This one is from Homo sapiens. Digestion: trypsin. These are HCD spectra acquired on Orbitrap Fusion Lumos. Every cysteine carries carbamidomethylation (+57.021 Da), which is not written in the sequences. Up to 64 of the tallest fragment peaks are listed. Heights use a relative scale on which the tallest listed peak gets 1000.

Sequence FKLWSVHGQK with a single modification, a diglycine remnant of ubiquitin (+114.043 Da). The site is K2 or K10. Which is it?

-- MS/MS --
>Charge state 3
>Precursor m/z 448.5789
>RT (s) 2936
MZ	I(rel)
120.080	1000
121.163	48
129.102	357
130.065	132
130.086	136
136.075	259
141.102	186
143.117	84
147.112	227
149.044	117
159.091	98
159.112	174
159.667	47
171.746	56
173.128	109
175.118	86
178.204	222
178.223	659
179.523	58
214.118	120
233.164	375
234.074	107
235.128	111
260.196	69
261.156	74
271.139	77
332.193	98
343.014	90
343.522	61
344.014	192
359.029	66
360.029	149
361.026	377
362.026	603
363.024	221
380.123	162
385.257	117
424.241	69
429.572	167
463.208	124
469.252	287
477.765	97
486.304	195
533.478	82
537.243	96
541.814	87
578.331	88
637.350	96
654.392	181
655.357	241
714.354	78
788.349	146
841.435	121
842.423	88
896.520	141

A fit to y1 at 147.112, y6 at 655.357 and y7 at 841.435 is obtained with K2 and not with K10. Assigned site K2: FK(gg)LWSVHGQK.

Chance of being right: 0.99
Fragment matches:
120.080: immonium F
129.102: y1-18
130.086: y1-17
147.112: y1
159.091: immonium W
235.128: y4^2
332.193: y3
469.252: y4
477.765: y8^2
637.350: y6-18
655.357: y6
841.435: y7